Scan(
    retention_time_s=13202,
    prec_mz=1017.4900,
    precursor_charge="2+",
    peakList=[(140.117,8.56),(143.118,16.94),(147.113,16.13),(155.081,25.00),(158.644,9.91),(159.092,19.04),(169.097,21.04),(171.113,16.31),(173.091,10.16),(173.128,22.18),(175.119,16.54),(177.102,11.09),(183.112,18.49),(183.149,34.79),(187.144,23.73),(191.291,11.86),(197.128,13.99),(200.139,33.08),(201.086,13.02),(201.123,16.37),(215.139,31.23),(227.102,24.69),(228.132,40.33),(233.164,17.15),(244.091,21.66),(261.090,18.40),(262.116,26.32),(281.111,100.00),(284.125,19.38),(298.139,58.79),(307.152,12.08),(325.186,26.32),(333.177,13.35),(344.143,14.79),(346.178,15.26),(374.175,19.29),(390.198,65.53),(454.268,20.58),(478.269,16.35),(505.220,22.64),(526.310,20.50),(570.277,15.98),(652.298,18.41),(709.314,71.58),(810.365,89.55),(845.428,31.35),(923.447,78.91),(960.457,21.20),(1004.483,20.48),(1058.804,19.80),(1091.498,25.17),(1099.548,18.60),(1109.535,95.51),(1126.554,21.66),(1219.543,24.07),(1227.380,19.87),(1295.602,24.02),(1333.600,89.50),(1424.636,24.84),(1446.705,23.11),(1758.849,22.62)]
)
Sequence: NLGPINEWWITGFDGGEK via the M+1 peak (highly likely)
Modified residues: none; Matched intensity: 41%; Source protein: DNA (cytosine-5)-methyltransferase 1 (DNMT1, P26358); Protein positions: 457-474; Protein's organism: Homo sapiens; Precursor neutral mass: 2032.965 Da (M+1 peak)
Ions assigned:
1109.54  y_10
810.37  y_8
923.45  y_9
709.31  y_7
390.20  y_4
228.13  b_2
200.14  a_2
325.19  int. PIN
1091.50  y_10-H2O
1424.64  y_12
1295.60  y_11
505.22  y_5
244.09  int. GGE
159.09  Imm-W
652.30  y_6
478.27  b_5-NH3
147.11  y_1
333.18  y_3

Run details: The sample was obtained from Homo sapiens. Recorded for this sample: material: colon mucosa biopsy (sigmoid); clinical group: healthy control; method: nanoLC C18, Q Exactive Plus, positive DDA, label-free. Digestion: trypsin. Fragmentation was carried out by HCD.